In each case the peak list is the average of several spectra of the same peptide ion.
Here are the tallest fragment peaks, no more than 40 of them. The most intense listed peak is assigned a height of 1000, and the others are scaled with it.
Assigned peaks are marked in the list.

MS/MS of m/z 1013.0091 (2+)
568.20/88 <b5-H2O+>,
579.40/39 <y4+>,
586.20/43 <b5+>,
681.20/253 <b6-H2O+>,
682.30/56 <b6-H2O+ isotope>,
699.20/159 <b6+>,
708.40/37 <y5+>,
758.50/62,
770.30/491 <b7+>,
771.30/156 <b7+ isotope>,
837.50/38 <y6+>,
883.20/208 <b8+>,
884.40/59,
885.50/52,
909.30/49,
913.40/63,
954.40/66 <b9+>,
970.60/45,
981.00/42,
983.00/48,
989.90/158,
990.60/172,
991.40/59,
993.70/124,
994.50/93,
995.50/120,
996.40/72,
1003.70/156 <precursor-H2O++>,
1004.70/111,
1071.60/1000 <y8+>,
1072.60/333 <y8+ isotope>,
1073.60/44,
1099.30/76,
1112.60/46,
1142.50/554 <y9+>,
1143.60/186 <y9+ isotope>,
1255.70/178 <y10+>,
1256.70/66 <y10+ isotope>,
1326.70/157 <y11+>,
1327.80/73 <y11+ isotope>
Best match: C[+39.9949]LVETLALAPHEEYIQR, probability 99%
Monoisotopic mass: 2024.0037 Da | Backbone bonds with an ion: 8 of 16

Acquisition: This sample is of Rattus norvegicus origin. Fragmentation mode: CID. Low-resolution MS/MS; allow 0.5 m/z on fragment masses.